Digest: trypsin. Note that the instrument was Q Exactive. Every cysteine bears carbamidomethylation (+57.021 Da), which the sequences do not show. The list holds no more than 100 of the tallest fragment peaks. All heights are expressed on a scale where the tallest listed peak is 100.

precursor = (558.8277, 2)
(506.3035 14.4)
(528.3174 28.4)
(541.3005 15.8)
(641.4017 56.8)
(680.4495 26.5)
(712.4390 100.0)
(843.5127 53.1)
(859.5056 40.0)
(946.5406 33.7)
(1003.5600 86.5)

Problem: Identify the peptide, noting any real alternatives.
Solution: LGSFALNGLPK
Posterior probability: 0.99
Alternative assignments: none found

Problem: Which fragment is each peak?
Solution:
- y5, 528.3174
- y6 +L, 641.4017
- y7 +A, 712.4390
- y8 +F, 859.5056
- y9 +S, 946.5406
- y10 +G, 1003.5600

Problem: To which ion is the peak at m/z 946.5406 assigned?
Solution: That's y9 at m/z 946.5406, in other words the last 9 residues (SFALNGLPK), charge 1+.